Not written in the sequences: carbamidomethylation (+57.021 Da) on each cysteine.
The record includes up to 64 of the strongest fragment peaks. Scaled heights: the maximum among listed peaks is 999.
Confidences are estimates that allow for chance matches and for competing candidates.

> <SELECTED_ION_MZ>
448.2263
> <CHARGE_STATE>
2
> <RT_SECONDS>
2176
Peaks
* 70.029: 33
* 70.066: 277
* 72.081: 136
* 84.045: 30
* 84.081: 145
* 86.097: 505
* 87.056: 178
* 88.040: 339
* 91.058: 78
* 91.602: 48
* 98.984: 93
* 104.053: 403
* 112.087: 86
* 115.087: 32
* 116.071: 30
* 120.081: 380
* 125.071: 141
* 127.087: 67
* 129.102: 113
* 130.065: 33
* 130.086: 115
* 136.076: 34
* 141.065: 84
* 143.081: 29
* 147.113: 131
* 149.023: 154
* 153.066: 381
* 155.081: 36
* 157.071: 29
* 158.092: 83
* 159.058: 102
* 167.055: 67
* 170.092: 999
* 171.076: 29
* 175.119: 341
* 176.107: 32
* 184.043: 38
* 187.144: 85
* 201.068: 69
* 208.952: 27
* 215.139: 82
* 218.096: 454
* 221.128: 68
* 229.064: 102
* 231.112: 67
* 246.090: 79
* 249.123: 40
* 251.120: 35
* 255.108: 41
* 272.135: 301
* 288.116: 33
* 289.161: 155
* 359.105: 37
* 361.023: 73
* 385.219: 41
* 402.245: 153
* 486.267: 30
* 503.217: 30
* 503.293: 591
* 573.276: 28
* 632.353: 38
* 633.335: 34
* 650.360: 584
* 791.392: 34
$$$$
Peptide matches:
1) NMFTINR, confident, 99%
Modified residues: none
Elemental formula: C38H62N12O11S
Calculated mass: 894.4382 Da
Share of listed intensity explained: 53%
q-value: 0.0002
Precursor neutral mass: 894.438 Da
Order taken from the database: N1-M2
Fragment matches: 86.10 = L/I immonium | 87.06 = a1 | 104.05 = M immonium | 112.09 = R-NH3 immonium | 120.08 = F immonium | 158.09 = y1-NH3 | 175.12 = y1 | 187.14 = int. TI-CO | 215.14 = int. TI | 218.10 = a2 | 221.13 = int. FT-CO | 229.06 = b2-NH3 | 231.11 = int. FT-H2O | 246.09 = b2 | 249.12 = int. FT | 272.14 = y2-NH3 | 289.16 = y2 | 385.22 = y3-NH3 | 402.25 = y3 | 486.27 = y4-NH3 | 503.29 = y4 | 632.35 = y5-H2O | 633.34 = y5-NH3 | 650.36 = y5

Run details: The sample comes from Homo sapiens. Sample details: material: skin, forearm (sun-exposed). Cleaved with trypsin. Instrument = LTQ Orbitrap Velos.